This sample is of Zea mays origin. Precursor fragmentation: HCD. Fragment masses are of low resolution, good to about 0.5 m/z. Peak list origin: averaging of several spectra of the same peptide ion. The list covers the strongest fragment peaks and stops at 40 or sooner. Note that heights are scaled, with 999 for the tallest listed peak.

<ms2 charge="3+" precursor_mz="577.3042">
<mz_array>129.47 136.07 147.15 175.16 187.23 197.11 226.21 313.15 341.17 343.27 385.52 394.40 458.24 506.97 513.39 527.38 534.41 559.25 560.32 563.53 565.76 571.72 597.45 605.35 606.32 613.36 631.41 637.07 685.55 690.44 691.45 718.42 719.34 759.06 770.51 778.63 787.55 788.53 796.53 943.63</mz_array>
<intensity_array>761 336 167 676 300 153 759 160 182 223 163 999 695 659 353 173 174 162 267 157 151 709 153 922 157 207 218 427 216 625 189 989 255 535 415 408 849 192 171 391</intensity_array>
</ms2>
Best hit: GREDFIPKPEETRR, probability 0.99
PTMs: none | Formula: C74H120N24O24 | Calculated mass: 1728.8907 Da | Matched intensity: 66%
Peak identities:
y1: 175.16
b2-NH3: 197.11
b3: 343.27
y6²⁺: 394.40
b4: 458.24
y8²⁺: 506.97
y9²⁺: 563.53
precursor-H2O³⁺: 571.72
b5: 605.35
b5 M+1: 606.32
y10²⁺: 637.07
y11-H2O²⁺: 685.55
y5: 690.44
y5 M+1: 691.45
b6: 718.42
b6 M+1: 719.34
y12²⁺: 759.06
b13²⁺: 778.63
y6: 787.55
y6 M+1: 788.53
b8: 943.63